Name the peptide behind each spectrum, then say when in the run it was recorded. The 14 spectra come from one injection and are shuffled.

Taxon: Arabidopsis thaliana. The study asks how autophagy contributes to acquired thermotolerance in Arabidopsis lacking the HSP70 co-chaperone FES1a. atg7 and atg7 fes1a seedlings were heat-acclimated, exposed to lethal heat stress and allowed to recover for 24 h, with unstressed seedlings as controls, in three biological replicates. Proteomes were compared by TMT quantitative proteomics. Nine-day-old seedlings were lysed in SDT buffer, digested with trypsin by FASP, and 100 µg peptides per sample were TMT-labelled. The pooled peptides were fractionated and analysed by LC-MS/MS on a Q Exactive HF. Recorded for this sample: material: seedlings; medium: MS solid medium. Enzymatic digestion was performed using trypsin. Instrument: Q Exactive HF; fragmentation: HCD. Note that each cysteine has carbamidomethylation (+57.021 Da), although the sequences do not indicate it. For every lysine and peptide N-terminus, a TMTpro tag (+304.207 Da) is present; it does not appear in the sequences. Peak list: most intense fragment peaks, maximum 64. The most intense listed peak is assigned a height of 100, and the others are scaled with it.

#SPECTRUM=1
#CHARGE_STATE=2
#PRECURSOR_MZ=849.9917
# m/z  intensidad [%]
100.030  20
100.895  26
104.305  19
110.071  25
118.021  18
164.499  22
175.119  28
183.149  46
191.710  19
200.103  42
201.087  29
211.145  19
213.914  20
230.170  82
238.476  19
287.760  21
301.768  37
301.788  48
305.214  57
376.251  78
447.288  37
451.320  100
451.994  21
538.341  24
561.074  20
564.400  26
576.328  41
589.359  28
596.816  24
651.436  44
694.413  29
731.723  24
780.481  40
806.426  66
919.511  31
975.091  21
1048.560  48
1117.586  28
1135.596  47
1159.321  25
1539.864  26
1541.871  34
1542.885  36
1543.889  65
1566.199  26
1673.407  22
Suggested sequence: AAEETIESLK
Est. probability: 0.99
Peak labels: 305.214: tag ion | 376.251: b(1) | 447.288: b(2) | 451.320: y(1) | 564.400: y(2) | 576.328: b(3) | 651.436: y(3) | 780.481: y(4) | 806.426: b(5) | 919.511: b(6) | 1048.560: b(7) | 1117.586: b(8)-18 | 1135.596: b(8)
Retention time: 68.5 min

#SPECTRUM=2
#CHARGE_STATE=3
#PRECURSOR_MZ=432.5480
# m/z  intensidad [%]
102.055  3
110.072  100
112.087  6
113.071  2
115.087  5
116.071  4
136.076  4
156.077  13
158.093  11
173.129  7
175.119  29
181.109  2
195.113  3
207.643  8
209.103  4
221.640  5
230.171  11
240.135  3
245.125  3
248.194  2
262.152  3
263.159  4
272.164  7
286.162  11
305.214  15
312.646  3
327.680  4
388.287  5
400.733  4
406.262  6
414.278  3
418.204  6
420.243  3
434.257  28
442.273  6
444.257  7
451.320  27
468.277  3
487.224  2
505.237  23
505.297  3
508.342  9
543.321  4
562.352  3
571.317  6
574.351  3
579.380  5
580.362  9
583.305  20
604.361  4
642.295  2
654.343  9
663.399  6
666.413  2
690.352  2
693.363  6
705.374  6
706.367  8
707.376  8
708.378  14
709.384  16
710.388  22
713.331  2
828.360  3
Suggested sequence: YDAHSGGER
Est. probability: 0.99
Peak labels: 102.055: immonium E | 110.072: immonium H | 112.087: immonium R-17 | 136.076: immonium Y | 158.093: y(1)-17 | 175.119: y(1) | 305.214: tag ion | 312.646: y(6)-18^2 | 418.204: y(4) | 468.277: b(1) | 487.224: y(5)-18 | 505.237: y(5) | 583.305: b(2) | 642.295: y(6) | 654.343: b(3) | 713.331: y(7) | 828.360: y(8)
Retention time: 13.6 min

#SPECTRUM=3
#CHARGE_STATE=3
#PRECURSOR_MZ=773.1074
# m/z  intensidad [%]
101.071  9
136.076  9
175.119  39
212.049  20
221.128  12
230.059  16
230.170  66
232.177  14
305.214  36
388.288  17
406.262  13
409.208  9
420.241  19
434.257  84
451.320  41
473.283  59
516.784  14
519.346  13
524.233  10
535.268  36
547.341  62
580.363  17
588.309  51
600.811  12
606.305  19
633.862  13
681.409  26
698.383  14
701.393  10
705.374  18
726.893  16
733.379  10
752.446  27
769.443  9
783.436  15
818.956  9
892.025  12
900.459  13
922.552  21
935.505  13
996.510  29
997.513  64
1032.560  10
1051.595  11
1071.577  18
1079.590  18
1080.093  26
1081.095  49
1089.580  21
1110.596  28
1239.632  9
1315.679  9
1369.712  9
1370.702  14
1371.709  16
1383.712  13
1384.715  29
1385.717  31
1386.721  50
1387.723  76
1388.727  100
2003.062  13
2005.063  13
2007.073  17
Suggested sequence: DDAVKEEGLATEK
Est. probability: 0.99
Peak labels: 305.214: tag ion | 420.241: b(1) | 451.320: y(1) | 535.268: b(2) | 580.363: y(2) | 606.305: b(3) | 633.862: b(6)^2 | 681.409: y(3) | 698.383: b(7)^2 | 705.374: b(4) | 726.893: b(8)^2 | 752.446: y(4) | 783.436: b(9)^2 | 818.956: b(10)^2 | 892.025: y(11)^2 | 922.552: y(6) | 1051.595: y(7)
Retention time: 48.6 min

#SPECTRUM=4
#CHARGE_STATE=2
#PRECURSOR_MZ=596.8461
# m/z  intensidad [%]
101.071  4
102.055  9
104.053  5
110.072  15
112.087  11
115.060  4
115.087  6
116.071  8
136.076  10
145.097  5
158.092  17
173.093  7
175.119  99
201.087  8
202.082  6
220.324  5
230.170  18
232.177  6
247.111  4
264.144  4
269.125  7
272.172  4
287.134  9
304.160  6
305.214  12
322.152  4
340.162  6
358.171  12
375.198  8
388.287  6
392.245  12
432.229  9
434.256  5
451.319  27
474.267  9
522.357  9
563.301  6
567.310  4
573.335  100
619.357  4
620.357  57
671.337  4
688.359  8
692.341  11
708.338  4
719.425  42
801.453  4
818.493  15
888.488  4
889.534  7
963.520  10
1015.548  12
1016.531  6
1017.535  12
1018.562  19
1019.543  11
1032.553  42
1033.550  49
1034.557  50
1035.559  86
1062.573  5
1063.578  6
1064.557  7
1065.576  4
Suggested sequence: SLDVVAER
Est. probability: 0.99
Peak labels: 102.055: immonium E | 112.087: immonium R-17 | 158.092: y(1)-17 | 173.093: internal-AE-28 | 175.119: y(1) | 201.087: internal-AE | 287.134: y(2)-17 | 304.160: y(2) | 305.214: tag ion | 358.171: y(3)-17 | 375.198: y(3) | 392.245: b(1) | 474.267: y(4) | 573.335: y(5) | 620.357: b(3) | 671.337: y(6)-17 | 688.359: y(6) | 719.425: b(4) | 801.453: y(7) | 818.493: b(5) | 889.534: b(6)
Retention time: 45.1 min

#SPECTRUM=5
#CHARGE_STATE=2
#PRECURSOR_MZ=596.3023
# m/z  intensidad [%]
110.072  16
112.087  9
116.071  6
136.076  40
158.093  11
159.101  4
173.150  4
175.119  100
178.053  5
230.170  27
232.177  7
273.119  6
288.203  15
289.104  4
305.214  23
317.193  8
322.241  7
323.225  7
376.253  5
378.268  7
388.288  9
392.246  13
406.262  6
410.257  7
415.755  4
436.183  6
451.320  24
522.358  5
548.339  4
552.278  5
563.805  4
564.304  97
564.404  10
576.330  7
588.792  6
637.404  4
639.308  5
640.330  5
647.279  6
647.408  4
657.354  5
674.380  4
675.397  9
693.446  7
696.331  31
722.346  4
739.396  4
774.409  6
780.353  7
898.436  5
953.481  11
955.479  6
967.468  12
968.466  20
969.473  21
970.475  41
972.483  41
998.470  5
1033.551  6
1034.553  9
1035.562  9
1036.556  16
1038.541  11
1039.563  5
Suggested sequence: TM[+15.9949]SVYDR
Est. probability: 0.99
Peak labels: 112.087: immonium R-17 | 136.076: immonium Y | 158.093: y(1)-17 | 175.119: y(1) | 273.119: y(2)-17 | 305.214: tag ion | 378.268: a(1) | 406.262: b(1) | 436.183: y(3)-17 | 552.278: y(4) | 564.304: p-64^2 | 576.330: b(3)-64 | 639.308: y(5) | 640.330: b(3) | 675.397: b(4)-64 | 722.346: y(6)-64 | 739.396: b(4)
Retention time: 24.4 min

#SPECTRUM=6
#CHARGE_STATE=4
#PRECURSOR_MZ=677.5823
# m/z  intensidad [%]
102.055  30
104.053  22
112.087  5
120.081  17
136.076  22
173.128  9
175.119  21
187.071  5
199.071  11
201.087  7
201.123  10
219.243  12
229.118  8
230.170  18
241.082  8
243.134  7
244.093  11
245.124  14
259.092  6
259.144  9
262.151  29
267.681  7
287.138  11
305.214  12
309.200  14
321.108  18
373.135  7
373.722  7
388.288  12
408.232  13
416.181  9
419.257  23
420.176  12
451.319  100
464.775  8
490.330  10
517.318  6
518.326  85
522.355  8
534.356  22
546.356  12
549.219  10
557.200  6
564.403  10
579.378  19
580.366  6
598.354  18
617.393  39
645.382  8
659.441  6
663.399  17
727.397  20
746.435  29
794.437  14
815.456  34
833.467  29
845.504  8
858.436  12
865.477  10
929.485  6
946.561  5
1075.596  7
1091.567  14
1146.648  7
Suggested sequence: NVVESLEAMNEEEAMEM[+15.9949]K
Est. probability: 0.99
Peak labels: 102.055: immonium E | 104.053: immonium M | 173.128: internal-SL-28 | 201.087: internal-EA | 201.123: internal-SL | 229.118: internal-VE | 241.082: internal-EE-18 | 243.134: internal-LE | 244.093: internal-NE | 259.092: internal-EE | 305.214: tag ion | 373.135: internal-NEE | 419.257: b(1) | 451.319: y(1) | 490.330: a(2) | 518.326: b(2) | 534.356: y(2)-64 | 598.354: y(2) | 617.393: b(3) | 663.399: y(3)-64 | 727.397: y(3) | 746.435: b(4) | 794.437: y(4)-64 | 815.456: b(5)-18 | 833.467: b(5) | 858.436: y(4) | 865.477: y(5)-64 | 1075.596: b(7)
Retention time: 76.4 min

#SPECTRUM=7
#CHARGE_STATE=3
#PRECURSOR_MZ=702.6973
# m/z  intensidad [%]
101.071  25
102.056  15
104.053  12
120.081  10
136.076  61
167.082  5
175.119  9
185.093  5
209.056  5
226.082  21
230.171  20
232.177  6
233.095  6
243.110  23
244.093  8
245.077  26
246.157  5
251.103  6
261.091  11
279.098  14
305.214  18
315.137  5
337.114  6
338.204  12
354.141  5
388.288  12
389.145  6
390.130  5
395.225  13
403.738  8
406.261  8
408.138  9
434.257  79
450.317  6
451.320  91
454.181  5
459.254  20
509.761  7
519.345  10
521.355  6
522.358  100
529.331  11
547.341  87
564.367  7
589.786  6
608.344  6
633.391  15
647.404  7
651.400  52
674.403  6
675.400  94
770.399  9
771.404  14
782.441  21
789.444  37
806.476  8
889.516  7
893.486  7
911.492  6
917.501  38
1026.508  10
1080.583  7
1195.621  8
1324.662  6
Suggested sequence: EIQNQYDEMEAK
Est. probability: 0.99
Peak labels: 101.071: immonium Q | 102.056: immonium E | 104.053: immonium M | 136.076: immonium Y | 233.095: internal-EM-28 | 243.110: internal-QN | 245.077: internal-DE | 251.103: internal-YD-28 | 261.091: internal-EM | 279.098: internal-YD | 305.214: tag ion | 390.130: internal-YDE-18 | 406.261: a(1) | 408.138: internal-YDE | 434.257: b(1) | 451.320: y(1) | 519.345: a(2) | 522.358: y(2) | 529.331: b(2)-18 | 547.341: b(2) | 633.391: y(3)-18 | 647.404: a(3) | 651.400: y(3) | 675.400: b(3) | 782.441: y(4) | 789.444: b(4) | 911.492: y(5) | 917.501: b(5) | 1026.508: y(6)
Retention time: 55.1 min

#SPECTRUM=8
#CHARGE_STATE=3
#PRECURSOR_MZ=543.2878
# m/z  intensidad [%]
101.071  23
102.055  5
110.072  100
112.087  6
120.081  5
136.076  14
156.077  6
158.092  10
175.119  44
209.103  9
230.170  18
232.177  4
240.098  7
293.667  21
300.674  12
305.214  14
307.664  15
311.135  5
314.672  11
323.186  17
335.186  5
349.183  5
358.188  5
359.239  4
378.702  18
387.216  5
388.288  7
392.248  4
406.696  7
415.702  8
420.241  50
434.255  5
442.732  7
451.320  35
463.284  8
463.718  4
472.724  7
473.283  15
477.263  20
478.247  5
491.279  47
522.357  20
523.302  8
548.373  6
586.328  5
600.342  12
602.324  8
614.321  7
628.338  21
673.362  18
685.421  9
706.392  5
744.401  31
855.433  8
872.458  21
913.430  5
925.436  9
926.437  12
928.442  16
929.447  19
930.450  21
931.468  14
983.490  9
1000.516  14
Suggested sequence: DAHQQAAENALR
Est. probability: 0.99
Peak labels: 101.071: immonium Q | 102.055: immonium E | 110.072: immonium H | 112.087: immonium R-17 | 158.092: y(1)-17 | 175.119: y(1) | 209.103: internal-AH | 305.214: tag ion | 314.672: b(3)^2 | 359.239: y(3) | 378.702: b(4)^2 | 392.248: a(1) | 420.241: b(1) | 442.732: b(5)^2 | 463.284: a(2) | 473.283: y(4) | 478.247: b(6)^2 | 491.279: b(2) | 600.342: a(3) | 602.324: y(5) | 628.338: b(3) | 673.362: y(6) | 744.401: y(7) | 855.433: y(8)-17 | 872.458: y(8) | 983.490: y(9)-17 | 1000.516: y(9)
Retention time: 23.4 min

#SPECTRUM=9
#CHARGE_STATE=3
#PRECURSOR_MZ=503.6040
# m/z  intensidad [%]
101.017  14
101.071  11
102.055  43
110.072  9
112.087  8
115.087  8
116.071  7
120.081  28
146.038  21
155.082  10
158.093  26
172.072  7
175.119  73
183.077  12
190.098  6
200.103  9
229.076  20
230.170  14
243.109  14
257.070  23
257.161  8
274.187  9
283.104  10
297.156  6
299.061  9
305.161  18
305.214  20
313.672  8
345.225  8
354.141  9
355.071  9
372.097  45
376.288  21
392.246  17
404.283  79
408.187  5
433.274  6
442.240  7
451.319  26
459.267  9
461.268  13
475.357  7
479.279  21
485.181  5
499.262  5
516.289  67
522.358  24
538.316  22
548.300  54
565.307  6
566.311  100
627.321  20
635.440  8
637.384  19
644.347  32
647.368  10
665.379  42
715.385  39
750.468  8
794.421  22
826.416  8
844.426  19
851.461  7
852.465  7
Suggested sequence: SSSVEAQGNAVR
Est. probability: 0.99
Peak labels: 101.071: immonium Q | 102.055: immonium E | 112.087: immonium R-17 | 158.093: y(1)-17 | 172.072: internal-GN | 175.119: y(1) | 200.103: internal-AQ | 243.109: internal-GNA | 257.161: y(2)-17 | 274.187: y(2) | 305.214: tag ion | 345.225: y(3) | 392.246: b(1) | 442.240: y(4)-17 | 459.267: y(4) | 461.268: b(2)-18 | 479.279: b(2) | 499.262: y(5)-17 | 516.289: y(5) | 538.316: a(3) | 548.300: b(3)-18 | 566.311: b(3) | 627.321: y(6)-17 | 637.384: a(4) | 644.347: y(6) | 647.368: b(4)-18 | 665.379: b(4) | 715.385: y(7) | 794.421: b(5) | 826.416: y(8)-18 | 844.426: y(8)
Retention time: 22.2 min

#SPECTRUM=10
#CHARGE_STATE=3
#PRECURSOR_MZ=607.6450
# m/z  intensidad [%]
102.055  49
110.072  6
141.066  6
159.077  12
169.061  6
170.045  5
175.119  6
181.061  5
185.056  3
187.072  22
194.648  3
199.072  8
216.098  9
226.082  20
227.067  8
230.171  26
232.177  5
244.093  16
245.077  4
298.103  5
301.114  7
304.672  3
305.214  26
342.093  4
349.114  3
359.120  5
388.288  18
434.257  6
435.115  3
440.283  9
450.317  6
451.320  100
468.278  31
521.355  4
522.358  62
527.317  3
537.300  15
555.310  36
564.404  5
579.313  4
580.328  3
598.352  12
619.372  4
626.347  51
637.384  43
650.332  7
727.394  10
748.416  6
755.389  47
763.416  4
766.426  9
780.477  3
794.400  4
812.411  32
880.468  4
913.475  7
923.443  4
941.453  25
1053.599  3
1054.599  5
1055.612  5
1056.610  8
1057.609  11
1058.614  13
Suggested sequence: YSAEGENEDAK
Est. probability: 0.99
Peak labels: 102.055: immonium E | 141.066: internal-SA-18 | 159.077: internal-SA | 169.061: internal-EG-18 | 187.072: internal-EG | 216.098: internal-EN-28 | 226.082: internal-EN-18 | 227.067: internal-ED-18 | 244.093: internal-EN | 245.077: internal-ED | 301.114: internal-GEN | 305.214: tag ion | 359.120: internal-NED | 440.283: a(1) | 451.320: y(1) | 468.278: b(1) | 522.358: y(2) | 527.317: a(2) | 537.300: b(2)-18 | 555.310: b(2) | 598.352: a(3) | 619.372: y(3)-18 | 626.347: b(3) | 637.384: y(3) | 727.394: a(4) | 748.416: y(4)-18 | 755.389: b(4) | 766.426: y(4) | 794.400: b(5)-18 | 812.411: b(5) | 880.468: y(5) | 923.443: b(6)-18 | 941.453: b(6)
Retention time: 32.9 min

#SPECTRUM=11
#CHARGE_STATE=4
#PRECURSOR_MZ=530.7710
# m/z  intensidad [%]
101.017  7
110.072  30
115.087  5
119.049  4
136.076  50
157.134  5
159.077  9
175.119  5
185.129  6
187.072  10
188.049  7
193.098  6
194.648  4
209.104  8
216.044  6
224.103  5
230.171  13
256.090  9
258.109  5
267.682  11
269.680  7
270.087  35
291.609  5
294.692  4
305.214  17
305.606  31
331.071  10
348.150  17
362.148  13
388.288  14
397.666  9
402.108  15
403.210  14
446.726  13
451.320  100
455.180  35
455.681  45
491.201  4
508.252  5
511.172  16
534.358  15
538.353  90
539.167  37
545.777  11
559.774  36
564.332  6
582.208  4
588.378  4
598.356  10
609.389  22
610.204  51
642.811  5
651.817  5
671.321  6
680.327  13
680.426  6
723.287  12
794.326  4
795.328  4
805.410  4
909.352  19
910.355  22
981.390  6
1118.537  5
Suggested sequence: RNDDSPEPSGYM[+15.9949]K
Est. probability: 0.99
Peak labels: 136.076: immonium Y | 305.214: tag ion | 403.210: b(4)^2 | 446.726: b(5)^2 | 451.320: y(1) | 534.358: y(2)-64 | 559.774: b(7)^2 | 598.356: y(2) | 642.811: b(9)-18^2 | 651.817: b(9)^2 | 671.321: b(10)-18^2 | 680.327: b(10)^2 | 805.410: b(4) | 1118.537: b(7)
Retention time: 28.7 min

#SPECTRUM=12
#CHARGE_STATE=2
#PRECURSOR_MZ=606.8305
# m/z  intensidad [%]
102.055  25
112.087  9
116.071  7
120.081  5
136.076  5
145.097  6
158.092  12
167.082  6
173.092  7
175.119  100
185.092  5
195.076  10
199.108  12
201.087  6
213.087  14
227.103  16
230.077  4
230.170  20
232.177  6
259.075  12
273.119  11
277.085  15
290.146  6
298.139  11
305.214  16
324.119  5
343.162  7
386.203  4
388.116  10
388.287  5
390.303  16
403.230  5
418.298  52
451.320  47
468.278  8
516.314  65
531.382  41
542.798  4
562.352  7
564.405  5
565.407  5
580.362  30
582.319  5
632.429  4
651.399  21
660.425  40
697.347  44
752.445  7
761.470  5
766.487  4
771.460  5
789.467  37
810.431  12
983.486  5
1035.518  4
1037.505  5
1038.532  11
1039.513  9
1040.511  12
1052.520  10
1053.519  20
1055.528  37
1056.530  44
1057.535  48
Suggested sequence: YNDLLDR
Est. probability: 0.99
Peak labels: 112.087: immonium R-17 | 136.076: immonium Y | 158.092: y(1)-17 | 175.119: y(1) | 273.119: y(2)-17 | 290.146: y(2) | 305.214: tag ion | 343.162: internal-NDL | 386.203: y(3)-17 | 403.230: y(3) | 468.278: b(1) | 516.314: y(4) | 582.319: b(2) | 697.347: b(3) | 810.431: b(4)
Apparently also in the isolation window: ILEEM[+15.9949]ETAEK, 3+, precursor 606.33. Ions: 451.320: y(1) | 531.382: b(2) | 580.362: y(2) | 651.399: y(3) | 660.425: b(3) | 752.445: y(4) | 789.467: b(4)
Retention time: 55.4 min

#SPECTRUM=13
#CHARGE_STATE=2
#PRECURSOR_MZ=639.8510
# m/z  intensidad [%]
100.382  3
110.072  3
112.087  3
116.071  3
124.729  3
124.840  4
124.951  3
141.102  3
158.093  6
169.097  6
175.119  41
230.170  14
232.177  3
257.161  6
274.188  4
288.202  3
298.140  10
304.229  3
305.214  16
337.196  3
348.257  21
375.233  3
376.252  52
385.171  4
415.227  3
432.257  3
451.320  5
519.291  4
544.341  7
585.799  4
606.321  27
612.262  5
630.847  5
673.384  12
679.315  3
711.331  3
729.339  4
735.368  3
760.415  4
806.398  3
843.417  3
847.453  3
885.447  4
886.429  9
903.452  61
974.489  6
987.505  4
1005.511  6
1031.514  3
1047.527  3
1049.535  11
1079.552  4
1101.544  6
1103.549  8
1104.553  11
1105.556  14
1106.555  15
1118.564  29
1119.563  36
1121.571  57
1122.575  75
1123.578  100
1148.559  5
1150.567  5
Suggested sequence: APAESSGTVR
Est. probability: 0.99
Peak labels: 112.087: immonium R-17 | 158.093: y(1)-17 | 175.119: y(1) | 257.161: y(2)-17 | 274.188: y(2) | 298.140: internal-PAE | 305.214: tag ion | 348.257: a(1) | 375.233: y(3) | 376.252: b(1) | 385.171: internal-PAES | 415.227: y(4)-17 | 432.257: y(4) | 519.291: y(5) | 544.341: b(3) | 606.321: y(6) | 630.847: p-18^2 | 673.384: b(4) | 735.368: y(7) | 760.415: b(5) | 806.398: y(8) | 847.453: b(6) | 885.447: y(9)-18 | 886.429: y(9)-17 | 903.452: y(9) | 987.505: b(8)-18 | 1005.511: b(8)
Retention time: 18.9 min

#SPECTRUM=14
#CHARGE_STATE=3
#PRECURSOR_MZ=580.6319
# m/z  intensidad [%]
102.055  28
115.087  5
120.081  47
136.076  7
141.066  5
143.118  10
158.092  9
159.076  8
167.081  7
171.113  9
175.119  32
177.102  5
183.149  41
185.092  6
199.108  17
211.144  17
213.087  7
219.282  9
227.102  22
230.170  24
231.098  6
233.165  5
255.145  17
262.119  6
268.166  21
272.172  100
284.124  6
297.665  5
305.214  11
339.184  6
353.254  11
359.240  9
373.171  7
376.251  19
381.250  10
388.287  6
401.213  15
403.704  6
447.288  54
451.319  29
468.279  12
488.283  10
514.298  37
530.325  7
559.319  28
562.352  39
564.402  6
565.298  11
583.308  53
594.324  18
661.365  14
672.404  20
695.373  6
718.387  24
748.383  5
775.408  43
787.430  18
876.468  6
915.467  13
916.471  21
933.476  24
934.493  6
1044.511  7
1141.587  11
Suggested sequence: AAM[+15.9949]TEEDLAELAR
Est. probability: 0.99
Peak labels: 102.055: immonium E | 158.092: y(1)-17 | 175.119: y(1) | 305.214: tag ion | 359.240: y(3) | 376.251: b(1) | 447.288: b(2) | 488.283: y(4) | 530.325: b(3)-64 | 559.319: y(5) | 594.324: b(3) | 672.404: y(6) | 695.373: b(4) | 787.430: y(7) | 916.471: y(8)
Retention time: 67.6 min